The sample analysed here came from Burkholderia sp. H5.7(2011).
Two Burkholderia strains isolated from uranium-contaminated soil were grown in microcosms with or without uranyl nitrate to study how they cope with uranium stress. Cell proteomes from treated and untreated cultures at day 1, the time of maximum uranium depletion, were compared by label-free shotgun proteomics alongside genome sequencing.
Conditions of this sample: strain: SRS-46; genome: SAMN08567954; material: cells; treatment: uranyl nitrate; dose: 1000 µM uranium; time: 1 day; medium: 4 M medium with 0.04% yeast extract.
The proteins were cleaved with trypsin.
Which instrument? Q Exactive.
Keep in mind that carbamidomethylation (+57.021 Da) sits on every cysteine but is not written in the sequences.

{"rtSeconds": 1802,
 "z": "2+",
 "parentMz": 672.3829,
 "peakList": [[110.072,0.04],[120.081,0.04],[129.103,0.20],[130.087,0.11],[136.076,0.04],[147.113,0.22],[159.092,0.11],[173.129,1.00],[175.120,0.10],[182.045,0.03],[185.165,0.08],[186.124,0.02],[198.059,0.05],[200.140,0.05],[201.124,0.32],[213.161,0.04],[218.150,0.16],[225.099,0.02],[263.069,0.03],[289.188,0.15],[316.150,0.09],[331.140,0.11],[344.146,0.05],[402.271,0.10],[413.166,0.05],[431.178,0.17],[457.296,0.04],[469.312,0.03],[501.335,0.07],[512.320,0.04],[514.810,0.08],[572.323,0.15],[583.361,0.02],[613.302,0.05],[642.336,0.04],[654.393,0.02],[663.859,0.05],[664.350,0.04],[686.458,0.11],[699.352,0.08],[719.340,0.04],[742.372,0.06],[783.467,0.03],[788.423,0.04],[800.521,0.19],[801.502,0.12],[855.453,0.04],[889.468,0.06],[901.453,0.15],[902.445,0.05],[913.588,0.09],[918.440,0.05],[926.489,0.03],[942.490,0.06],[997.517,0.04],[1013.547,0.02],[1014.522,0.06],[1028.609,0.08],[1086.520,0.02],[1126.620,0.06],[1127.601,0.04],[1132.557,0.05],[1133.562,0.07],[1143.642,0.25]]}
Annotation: 147.113 -> y1 +K; 218.150 -> y2 +A; 289.188 -> y3 +A; 402.271 -> y4 +I; 501.335 -> y5 +V; 686.458 -> y7 +GK; 913.588 -> y9 +LN; 457.296 -> y9^2; 1028.609 -> y10 +D; 514.810 -> y10^2; 1143.642 -> y11 +D; 572.323 -> y11^2; 201.124 -> b2 +SI; 316.150 -> b3 +D; 431.178 -> b4 +D; 942.490 -> b9; 1126.620 -> b11 +IA; 129.103 -> y1-18; 130.087 -> y1-17; 200.140 -> y2-18; 783.467 -> y8-17; 413.166 -> b4-18; 173.129 -> a2; 185.165 -> internal VI-28; 186.124 -> internal GK; 213.161 -> internal VI; 344.146 -> internal IDD
Interpretation: SIDDLNGKVIAAK
Assignment confidence: 99%
Elemental formula: C58H102N16O20 | Monoisotopic mass: 1342.7456 Da | Share of listed intensity explained: 65% | Backbone bonds with an ion: 9 of 12 | Neutral mass: 1342.751 Da | Order taken from the database: S1-I2, L5-N6, G7-K8